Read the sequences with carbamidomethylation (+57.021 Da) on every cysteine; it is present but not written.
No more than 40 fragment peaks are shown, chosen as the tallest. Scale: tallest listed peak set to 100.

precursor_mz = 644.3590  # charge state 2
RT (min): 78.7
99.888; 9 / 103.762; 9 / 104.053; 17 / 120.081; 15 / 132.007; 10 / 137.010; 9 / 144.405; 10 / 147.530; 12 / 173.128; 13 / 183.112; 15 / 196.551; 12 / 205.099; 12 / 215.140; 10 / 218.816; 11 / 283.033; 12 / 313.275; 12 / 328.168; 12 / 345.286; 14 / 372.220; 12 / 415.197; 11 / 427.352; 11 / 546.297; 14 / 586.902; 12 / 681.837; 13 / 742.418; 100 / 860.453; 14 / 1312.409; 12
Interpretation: VTMTLPVVNSAR - 0.60
Observed mass: 1286.703 Da
Assignments:
99.888; 9 "?" / 103.762; 9 "?" / 104.053; 17 "imm(M)" / 120.081; 15 "?" / 132.007; 10 "?" / 137.010; 9 "?" / 144.405; 10 "?" / 147.530; 12 "?" / 173.128; 13 "a2" / 183.112; 15 "b2-H2O" / 196.551; 12 "?" / 205.099; 12 "?" / 215.140; 10 "internal TL" / 218.816; 11 "?" / 283.033; 12 "?" / 313.275; 12 "?" / 328.168; 12 "?" / 345.286; 14 "?" / 372.220; 12 "?" / 415.197; 11 "b4-H2O" / 427.352; 11 "?" / 546.297; 14 "b5" / 586.902; 12 "?" / 681.837; 13 "?" / 742.418; 100 "b7" / 860.453; 14 "?" / 1312.409; 12 "?"

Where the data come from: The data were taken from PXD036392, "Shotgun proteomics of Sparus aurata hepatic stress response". Species of origin: Sparus aurata. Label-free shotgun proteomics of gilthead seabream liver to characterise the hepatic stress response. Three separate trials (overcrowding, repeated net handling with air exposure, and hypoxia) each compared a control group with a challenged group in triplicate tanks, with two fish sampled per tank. For digestion, trypsin was used. The mass spectrometer was Q Exactive.